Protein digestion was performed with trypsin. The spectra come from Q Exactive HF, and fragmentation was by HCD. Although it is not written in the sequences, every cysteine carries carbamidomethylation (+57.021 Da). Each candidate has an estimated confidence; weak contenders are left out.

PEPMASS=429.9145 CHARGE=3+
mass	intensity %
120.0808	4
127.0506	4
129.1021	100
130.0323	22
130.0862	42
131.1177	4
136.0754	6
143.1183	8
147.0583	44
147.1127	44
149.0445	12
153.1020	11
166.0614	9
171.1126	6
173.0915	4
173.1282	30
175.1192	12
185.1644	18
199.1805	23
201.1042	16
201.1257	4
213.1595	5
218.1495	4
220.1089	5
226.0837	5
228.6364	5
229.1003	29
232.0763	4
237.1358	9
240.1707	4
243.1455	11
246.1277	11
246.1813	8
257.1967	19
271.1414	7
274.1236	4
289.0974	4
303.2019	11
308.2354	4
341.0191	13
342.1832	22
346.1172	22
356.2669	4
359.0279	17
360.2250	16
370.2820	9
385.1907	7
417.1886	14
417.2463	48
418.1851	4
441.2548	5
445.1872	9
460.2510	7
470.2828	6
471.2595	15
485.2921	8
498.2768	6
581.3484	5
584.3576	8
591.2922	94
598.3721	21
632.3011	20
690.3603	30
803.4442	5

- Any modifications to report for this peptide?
  Nope.

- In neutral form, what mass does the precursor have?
  Applying (m/z − 1.00728) × 3 yields 1286.722 Da.

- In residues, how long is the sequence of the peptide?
  It contains 12 residues.

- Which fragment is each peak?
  [(147.1127, "y_1"), (246.1813, "y_2"), (303.2019, "y_3"), (360.2250, "y_4"), (417.2463, "y_5"), (690.3603, "y_7"), (803.4442, "y_8"), (257.1967, "b_2"), (129.1021, "b_2++"), (485.2921, "b_4"), (243.1455, "b_4++"), (598.3721, "b_5"), (130.0862, "y_1-NH3"), (240.1707, "b_2-NH3"), (581.3484, "b_5-NH3"), (271.1414, "internal GGGV"), (342.1832, "internal PML"), (470.2828, "internal KPML")]

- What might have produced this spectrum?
  1. KKPMLICGGGVK 99%

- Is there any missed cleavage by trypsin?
  1 left uncut: after K1.

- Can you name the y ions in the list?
  y1, y2, y3, y4, y5, y7 and y8.